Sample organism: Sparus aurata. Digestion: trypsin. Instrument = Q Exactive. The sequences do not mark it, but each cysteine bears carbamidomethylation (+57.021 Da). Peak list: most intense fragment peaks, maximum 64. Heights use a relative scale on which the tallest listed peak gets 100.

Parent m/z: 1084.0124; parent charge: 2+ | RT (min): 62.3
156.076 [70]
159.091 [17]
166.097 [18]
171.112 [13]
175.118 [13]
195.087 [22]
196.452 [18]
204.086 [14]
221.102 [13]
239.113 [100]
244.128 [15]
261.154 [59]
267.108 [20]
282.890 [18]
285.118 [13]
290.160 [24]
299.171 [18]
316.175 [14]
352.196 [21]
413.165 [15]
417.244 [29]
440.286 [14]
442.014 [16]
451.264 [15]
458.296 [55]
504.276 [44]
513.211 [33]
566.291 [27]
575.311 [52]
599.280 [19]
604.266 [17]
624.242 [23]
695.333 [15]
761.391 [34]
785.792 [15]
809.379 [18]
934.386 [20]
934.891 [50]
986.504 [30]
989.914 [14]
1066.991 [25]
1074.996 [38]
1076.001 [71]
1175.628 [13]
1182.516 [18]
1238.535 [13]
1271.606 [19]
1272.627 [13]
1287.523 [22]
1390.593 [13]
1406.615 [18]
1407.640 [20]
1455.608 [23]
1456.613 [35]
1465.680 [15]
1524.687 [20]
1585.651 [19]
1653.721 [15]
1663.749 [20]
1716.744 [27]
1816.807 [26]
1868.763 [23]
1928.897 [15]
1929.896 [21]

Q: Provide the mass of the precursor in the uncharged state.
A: In daltons, 2166.010, from (m/z − 1.00728) × 2.

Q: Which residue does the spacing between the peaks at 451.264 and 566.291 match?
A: Gap of 115.027 observed, consistent with residue mass 115.027 for aspartate (D).

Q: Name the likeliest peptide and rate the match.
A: HTIVDENSNGNGPAWASGVNK - 99%

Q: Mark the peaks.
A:
| m/z | ion |
|---|---|
| 239.113 | b2 |
| 261.154 | y2 |
| 575.311 | y6 |
| 504.276 | y5 |
| 1074.996 | parent-H2O++ |
| 761.391 | y7 |
| 986.504 | y10 |
| 417.244 | y4 |
| 566.291 | b5 |
| 1716.744 | y17 |
| 352.196 | b3 |
| 1929.896 | y19 iso1 |
| 1663.749 | b16 |
| 1271.606 | y13 |
| 809.379 | b7 |
| 1406.615 | b14 |
| 159.091 | immonium W |
| 451.264 | b4 |
| 244.128 | y2-NH3 |
| 695.333 | b6 |
| 1928.897 | y19 |
| 221.102 | b2-H2O |
| 1238.535 | b12 |

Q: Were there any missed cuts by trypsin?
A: Zero missed sites.